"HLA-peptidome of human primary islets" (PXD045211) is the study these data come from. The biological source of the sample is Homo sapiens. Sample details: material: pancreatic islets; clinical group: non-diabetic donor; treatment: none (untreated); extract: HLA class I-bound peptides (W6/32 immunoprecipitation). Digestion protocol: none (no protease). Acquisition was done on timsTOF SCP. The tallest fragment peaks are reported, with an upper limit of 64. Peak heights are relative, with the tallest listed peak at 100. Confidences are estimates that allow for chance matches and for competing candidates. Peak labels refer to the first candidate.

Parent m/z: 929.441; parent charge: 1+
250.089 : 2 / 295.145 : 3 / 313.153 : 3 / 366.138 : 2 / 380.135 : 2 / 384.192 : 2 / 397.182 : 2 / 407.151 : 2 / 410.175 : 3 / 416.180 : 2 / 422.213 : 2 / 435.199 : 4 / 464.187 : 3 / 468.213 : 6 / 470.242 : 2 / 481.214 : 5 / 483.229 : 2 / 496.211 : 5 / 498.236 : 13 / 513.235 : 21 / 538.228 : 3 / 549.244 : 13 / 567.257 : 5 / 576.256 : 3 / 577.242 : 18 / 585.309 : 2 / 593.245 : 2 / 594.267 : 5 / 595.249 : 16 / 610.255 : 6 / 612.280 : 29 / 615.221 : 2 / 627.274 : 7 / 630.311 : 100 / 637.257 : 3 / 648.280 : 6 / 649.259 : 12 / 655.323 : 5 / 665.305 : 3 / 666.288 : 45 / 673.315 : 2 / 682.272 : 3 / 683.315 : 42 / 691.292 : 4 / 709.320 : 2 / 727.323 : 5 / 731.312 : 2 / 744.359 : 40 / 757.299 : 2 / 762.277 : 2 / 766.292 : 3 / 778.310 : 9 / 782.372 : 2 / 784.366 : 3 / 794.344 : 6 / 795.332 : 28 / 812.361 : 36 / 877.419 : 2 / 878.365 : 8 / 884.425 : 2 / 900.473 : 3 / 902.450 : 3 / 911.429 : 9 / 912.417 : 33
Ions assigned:
630.311 → y6
744.359 → y7 +N
397.182 → b4
498.236 → b5 +T
612.280 → b6 +N
683.315 → b7 +A
812.361 → b8 +E
481.214 → b5-NH3
594.267 → b6-H2O
595.249 → b6-NH3
665.305 → b7-H2O
666.288 → b7-NH3
794.344 → b8-H2O
795.332 → b8-NH3
470.242 → a5
655.323 → a7
784.366 → a8
911.429 → prec-H2O
912.417 → prec-NH3
295.145 → int. NPT-H2O
313.153 → int. NPT
384.192 → int. PTNA
416.180 → int. TNAE
513.235 → int. PTNAE
Proposed peptide: GQNPTNAEV
ID confidence: 0.99
Modifications: none
Bonds covered: 7 of 8